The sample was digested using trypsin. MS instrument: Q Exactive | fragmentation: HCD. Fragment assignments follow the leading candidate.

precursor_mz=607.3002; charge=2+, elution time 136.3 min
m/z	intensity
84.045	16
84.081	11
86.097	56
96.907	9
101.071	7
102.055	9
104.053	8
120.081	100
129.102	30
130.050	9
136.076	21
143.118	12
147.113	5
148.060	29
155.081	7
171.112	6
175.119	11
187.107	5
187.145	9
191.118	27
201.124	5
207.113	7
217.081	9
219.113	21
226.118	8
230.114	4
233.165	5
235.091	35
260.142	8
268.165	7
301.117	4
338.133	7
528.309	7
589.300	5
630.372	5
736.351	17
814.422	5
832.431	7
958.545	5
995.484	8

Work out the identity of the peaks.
{"84.045": "Imm-E-H2O", "84.081": "Imm-K-NH3", "86.097": "Imm-L/I", "102.055": "Imm-E", "104.053": "Imm-M", "120.081": "Imm-F", "130.050": "y1-H2O", "143.118": "GL-CO internal", "148.060": "y1", "155.081": "PG internal", "171.112": "GL internal", "191.118": "a2", "201.124": "LS internal", "217.081": "y2-H2O", "219.113": "b2", "235.091": "y2", "260.142": "MK internal", "268.165": "PGL internal", "589.300": "PGLSFS internal", "736.351": "y7", "814.422": "b8-H2O", "832.431": "b8", "995.484": "y9"}

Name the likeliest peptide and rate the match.
FAMKPGLSFSE
Confidence: very strong, 99%
Runners-up: none close

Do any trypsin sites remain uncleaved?
Zero.

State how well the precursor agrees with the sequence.
Calculated m/z 607.2997 implies an error of +0.8 ppm.

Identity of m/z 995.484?
m/z 995.484 is identified as y9, representing the last 9 residues (MKPGLSFSE), charge 1+.